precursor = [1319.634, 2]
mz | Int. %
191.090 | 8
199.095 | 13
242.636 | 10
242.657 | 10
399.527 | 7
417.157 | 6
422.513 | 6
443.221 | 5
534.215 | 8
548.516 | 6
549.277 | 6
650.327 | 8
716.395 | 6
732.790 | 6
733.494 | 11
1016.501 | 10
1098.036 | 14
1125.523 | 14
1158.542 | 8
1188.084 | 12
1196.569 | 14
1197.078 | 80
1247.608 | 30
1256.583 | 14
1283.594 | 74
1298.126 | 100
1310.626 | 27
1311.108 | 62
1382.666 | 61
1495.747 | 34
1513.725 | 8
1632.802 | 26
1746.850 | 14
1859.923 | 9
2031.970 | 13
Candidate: [+43.0058]-TTPTYGDLNHLVSATMSGVTTC[+57.0215]LR 99%
Chemical formula: C110H180N32O39S2 | Calculated monoisotopic mass: 2637.2527 Da | Matched intensity: 73% | Observed mass: 2637.253 Da | Order taken from the database: P3-T4, G6-D7, T15-V19, T21-R24
Peak annotations: int. PTYGD (534.215) | y4 (549.277) | y5 (650.327) | y19 2+ (1016.501) | y20 2+ (1098.036) | y10 (1125.523) | y22-H2O 2+ (1188.084) | y11 (1196.569) | y22 2+ (1197.078) | y23 2+ (1247.608) | b11 (1256.583) | y12 (1283.594) | parent-H2O 2+ (1310.626) | parent-NH3 2+ (1311.108) | y13 (1382.666) | y14 (1495.747) | b14 (1513.725) | y15 (1632.802) | y16 (1746.850) | y17 (1859.923) | y19 (2031.970)

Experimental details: This sample is of Homo sapiens origin. Conditions of this sample: strain: HCA2-hTert; material: primary fibroblasts; genotype: wild type; treatment: heavy SILAC labeling (13C6 Arg, 13C6 Lys); time: 4 days of labeling; medium: SILAC MEM with 15% dialyzed FBS; setting: confluent quiescent culture; fraction: 8. Fragmentation used: HCD.